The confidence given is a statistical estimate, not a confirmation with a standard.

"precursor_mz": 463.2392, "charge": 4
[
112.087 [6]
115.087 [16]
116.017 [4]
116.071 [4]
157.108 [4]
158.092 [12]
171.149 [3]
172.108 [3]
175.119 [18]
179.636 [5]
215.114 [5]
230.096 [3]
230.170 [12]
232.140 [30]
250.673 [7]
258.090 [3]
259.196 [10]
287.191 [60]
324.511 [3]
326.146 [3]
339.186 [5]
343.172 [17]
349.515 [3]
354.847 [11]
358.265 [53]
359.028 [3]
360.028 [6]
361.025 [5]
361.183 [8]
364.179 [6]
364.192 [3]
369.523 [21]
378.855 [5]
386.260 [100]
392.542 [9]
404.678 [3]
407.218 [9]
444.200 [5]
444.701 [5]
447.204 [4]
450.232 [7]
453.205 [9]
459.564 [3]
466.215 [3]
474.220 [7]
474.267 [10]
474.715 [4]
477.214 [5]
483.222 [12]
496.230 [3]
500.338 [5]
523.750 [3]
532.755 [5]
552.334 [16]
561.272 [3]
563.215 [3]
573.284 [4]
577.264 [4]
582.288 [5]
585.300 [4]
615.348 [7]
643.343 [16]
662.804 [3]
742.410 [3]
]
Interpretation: (+229.16)-GVPC(+57.02)VVPGTLEIEGR with a calcium ion in place of two protons (+37.947 Da); the site is not settled (0.90)
Species: Mus musculus
What each peak is:
Imm-R-NH3	112.087
y1-H2O	157.108
y1-NH3	158.092
y1	175.119
y2-NH3	215.114
int(PC(+57.02)-CO)	230.096
cleaved tag	230.170
y2	232.140
int(PC(+57.02))	258.090
a1	259.196
b1	287.191
y3-H2O	343.172
a2	358.265
y3	361.183
b2	386.260
y4	474.267
y9-H2O++	496.230
a4	615.348
b4	643.343
b5	742.410

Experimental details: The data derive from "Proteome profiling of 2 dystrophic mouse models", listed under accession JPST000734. The sample was sourced from Mus musculus. Sample details: strain: C57BL/6 background; material: tibialis anterior muscle; health: mixed: healthy and Duchenne muscular dystrophy models; multiplexed genotypes: wild type, mdx, mdx52 (3 mice each); fraction: IEF fraction 57. Peptides were generated by digestion with trypsin. Instrument = Q Exactive; fragmentation = HCD.